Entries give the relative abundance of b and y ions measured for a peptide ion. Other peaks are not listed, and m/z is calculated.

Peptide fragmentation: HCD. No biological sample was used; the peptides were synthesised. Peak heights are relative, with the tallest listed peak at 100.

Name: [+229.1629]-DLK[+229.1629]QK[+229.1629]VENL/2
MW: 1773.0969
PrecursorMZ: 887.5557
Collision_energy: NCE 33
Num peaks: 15
345.197 16 b1
458.281 6 b2
472.302 2 b4++
650.931 35 b5++
658.919 9 y7++
700.466 39 b6++
715.461 100 y8++
764.987 70 b7++
815.539 13 b3
822.008 59 b8++
831.514 39 y5
943.598 8 b4
959.572 10 y6
1316.830 4 y7
1429.914 6 y8

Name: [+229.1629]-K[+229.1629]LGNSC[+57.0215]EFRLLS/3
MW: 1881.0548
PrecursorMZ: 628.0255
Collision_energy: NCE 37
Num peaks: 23
106.050 3 y1
219.134 8 y2
294.218 35 b1++
350.760 17 b2++
379.270 19 b3++
436.292 28 b4++
479.808 22 b5++
488.319 9 y4
559.823 31 b6++
587.428 7 b1
624.345 100 b7++
635.388 40 y5
697.879 30 b8++
700.512 2 b2
764.430 6 y6
775.929 2 b9++
832.471 3 b10++
871.577 2 b4
924.461 6 y7
1011.493 8 y8
1125.536 4 y9
1182.557 11 y10
1295.641 9 y11

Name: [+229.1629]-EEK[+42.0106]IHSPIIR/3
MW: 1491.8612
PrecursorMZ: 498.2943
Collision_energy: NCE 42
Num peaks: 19
175.119 38 y1
249.674 3 y4++
288.203 7 y2
329.684 3 b3++
359.213 15 b1
361.719 5 y6++
401.287 5 y3
454.756 10 b5++
488.255 33 b2
498.272 8 b6++
498.340 74 y4
546.798 4 b7++
585.372 60 y5
603.340 2 b8++
658.361 100 b3
659.882 1 b9++
722.431 31 y6
771.445 39 b4
835.515 4 y7

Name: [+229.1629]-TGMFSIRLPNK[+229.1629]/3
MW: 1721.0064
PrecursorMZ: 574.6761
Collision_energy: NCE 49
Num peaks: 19
294.189 15 y3++
331.218 28 b1
376.276 75 y1
388.239 56 b2
428.782 2 y5++
485.324 3 y6++
490.319 44 y2
511.786 20 b7++
519.280 84 b3
528.840 3 y7++
587.371 100 y3
602.374 2 y8++
666.348 51 b4
667.894 2 y9++
696.405 3 y10++
700.456 16 y4
753.380 52 b5
866.464 12 b6
1056.673 1 y7

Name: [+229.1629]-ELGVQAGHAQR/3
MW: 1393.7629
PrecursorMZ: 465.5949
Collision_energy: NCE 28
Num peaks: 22
175.119 11 y1
256.140 29 y4++
284.651 19 y5++
303.178 9 y2
320.170 19 y6++
359.213 7 b1
374.215 33 y3
384.199 9 y7++
433.733 1 y8++
472.297 8 b2
511.274 33 y4
518.786 3 y10++
529.318 100 b3
546.804 4 b9++
568.295 61 y5
610.833 4 b10++
628.387 75 b4
639.332 65 y6
756.445 20 b5
767.391 16 y7
827.482 6 b6
884.504 12 b7

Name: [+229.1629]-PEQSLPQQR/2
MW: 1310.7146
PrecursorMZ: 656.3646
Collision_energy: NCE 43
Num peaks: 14
175.119 86 y1
303.178 10 y2
327.223 3 b1
456.266 35 b2
493.257 3 y8++
528.289 53 y4
584.324 35 b3
641.373 13 y5
671.356 100 b4
728.405 14 y6
784.440 58 b5
856.464 26 y7
985.506 10 y8
1009.552 8 b7

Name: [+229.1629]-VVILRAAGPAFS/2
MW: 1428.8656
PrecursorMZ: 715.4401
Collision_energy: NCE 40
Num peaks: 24
106.050 1 y1
253.118 29 y2
324.155 2 y3
329.239 100 b1
421.208 16 y4
428.307 60 b2
441.310 5 b6++
476.829 7 b7++
478.230 9 y5
505.340 16 b8++
541.391 63 b3
553.866 17 b9++
589.385 27 b10++
620.304 2 y7
654.475 27 b4
662.919 11 b11++
776.405 7 y8
810.576 3 b5
889.489 11 y9
952.651 3 b7
1002.573 18 y10
1009.672 4 b8
1101.641 42 y11
1177.762 4 b10

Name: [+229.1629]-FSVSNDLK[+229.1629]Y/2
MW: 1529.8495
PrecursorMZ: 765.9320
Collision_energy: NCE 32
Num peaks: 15
377.239 36 b1
464.271 32 b2
539.339 25 y2
563.339 31 b3
650.371 14 b4
652.423 91 y3
675.395 85 b8++
764.414 10 b5
767.450 13 y4
879.441 100 b6
881.493 14 y5
968.525 49 y6
992.525 19 b7
1067.593 17 y7
1154.625 47 y8